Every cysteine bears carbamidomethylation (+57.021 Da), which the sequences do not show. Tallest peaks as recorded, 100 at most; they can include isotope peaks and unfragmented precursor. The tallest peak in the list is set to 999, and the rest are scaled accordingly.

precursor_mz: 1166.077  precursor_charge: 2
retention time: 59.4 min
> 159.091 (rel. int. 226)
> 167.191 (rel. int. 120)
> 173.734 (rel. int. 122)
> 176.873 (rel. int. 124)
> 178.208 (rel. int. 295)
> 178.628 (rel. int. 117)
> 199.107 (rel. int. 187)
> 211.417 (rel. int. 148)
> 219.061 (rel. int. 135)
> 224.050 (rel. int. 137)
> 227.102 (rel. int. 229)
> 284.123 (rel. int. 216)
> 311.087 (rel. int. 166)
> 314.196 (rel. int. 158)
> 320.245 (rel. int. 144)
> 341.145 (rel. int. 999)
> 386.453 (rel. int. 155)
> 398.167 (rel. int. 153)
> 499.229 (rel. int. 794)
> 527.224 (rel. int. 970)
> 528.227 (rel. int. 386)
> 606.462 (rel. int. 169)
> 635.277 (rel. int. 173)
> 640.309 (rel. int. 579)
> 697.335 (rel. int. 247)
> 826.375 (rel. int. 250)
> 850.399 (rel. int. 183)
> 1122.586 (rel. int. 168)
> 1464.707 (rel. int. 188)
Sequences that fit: {"[Delta:H(2)C(2)]-AEGGWLGEVSTEVSGFKDLNLP": "low"}
Precursor neutral mass: 2330.139 Da
Peak identities: 159.091: imm W; 199.107: a2; 227.102: b2; 284.123: b3; 341.145: b4; 499.229: a5; 527.224: b5; 528.227: b5 isotope; 640.309: b6; 697.335: b7; 826.375: b8

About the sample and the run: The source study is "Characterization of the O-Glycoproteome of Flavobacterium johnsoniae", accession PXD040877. Organism: Flavobacterium johnsoniae UW101. Recorded for this sample: strain: UW101; extract: SDS-PAGE gel bands, trypsin digest. Digestion enzyme: trypsin. MS instrument: Orbitrap Fusion Lumos.